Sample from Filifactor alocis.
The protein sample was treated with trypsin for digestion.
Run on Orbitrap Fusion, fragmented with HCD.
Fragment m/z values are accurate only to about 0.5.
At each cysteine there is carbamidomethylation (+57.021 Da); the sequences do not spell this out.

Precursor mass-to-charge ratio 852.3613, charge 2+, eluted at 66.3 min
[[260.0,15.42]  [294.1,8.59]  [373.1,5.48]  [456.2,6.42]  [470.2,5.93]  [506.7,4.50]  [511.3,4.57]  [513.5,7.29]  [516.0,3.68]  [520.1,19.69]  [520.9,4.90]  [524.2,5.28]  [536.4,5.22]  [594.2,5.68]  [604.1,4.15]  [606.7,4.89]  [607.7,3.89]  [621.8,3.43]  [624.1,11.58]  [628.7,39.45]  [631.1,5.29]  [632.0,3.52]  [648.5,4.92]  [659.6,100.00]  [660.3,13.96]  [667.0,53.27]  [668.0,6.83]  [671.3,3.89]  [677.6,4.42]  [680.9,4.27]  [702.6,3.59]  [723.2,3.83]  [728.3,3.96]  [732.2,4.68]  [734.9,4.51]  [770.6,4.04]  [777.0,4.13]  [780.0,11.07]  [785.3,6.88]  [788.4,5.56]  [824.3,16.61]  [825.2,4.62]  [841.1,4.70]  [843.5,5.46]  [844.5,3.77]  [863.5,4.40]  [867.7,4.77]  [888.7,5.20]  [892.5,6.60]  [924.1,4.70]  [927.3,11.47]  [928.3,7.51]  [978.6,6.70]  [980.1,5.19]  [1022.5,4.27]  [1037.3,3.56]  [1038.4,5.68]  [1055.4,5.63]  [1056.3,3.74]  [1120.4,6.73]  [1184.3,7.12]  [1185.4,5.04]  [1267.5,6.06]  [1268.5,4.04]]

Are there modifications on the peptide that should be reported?
Affirmative: oxidation on M5 and oxidation on M13.

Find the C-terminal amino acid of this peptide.
Lysine, written K.

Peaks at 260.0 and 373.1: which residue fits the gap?
Delta = 113.1; match: leucine or isoleucine (L/I) (residue mass 113.1).

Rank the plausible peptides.
SGDLM[Oxidation]EQFLDEEM[Oxidation]K
Estimated probability: 0.99

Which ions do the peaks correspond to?
ion	m/z
b5	520.1
b3	260.0
y7	927.3
y2	294.1
y7 M+1	928.3
y8-NH3	1038.4
y8	1055.4
b4	373.1
b5 M+1	520.9
y8 M+1	1056.3

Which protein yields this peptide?
Metallo-beta-lactamase domain protein (HMPREF0389_01463, D6GTM5), residues 354 to 367.

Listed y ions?
y2, y7 and y8.

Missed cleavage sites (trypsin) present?
No missed sites.

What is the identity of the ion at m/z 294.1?
m/z 294.1 is assigned as y2, that is, the last 2 residues (MK), charge 1+.